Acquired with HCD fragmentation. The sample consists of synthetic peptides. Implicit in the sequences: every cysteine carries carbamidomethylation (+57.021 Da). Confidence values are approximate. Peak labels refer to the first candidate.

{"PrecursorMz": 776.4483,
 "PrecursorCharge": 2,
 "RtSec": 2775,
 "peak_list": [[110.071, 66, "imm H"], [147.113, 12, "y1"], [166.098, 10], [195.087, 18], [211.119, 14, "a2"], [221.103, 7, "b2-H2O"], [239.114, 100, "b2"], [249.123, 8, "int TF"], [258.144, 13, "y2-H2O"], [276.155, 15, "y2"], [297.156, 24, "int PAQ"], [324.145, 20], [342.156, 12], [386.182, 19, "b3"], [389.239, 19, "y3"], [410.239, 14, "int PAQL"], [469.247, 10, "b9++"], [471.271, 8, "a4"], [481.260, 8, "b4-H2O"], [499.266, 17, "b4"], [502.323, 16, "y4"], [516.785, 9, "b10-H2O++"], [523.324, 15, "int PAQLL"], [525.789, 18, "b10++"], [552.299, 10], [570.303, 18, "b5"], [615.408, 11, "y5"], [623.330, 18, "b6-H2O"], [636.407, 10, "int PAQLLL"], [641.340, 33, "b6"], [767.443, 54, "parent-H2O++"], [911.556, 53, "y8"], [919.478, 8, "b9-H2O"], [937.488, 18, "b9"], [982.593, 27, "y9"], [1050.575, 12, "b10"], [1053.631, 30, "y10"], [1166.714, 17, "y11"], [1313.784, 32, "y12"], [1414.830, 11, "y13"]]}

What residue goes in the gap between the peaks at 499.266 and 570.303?
A difference of 71.037 is observed; it matches alanine (A), residue mass 71.037.

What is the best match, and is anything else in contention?
HTFLAAPAQLLLEK
Estimated probability: 0.99

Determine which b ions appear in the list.
b2, b3, b4, b5, b6, b9 and b10.

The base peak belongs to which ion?
The peak at m/z 239.114 comes from b2, that is, the first 2 residues (HT), charge 1+.

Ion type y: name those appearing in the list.
y1, y2, y3, y4, y5, y8, y9, y10, y11, y12 and y13.

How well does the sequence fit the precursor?
Theoretical m/z 776.4483; mass error 0.0 ppm.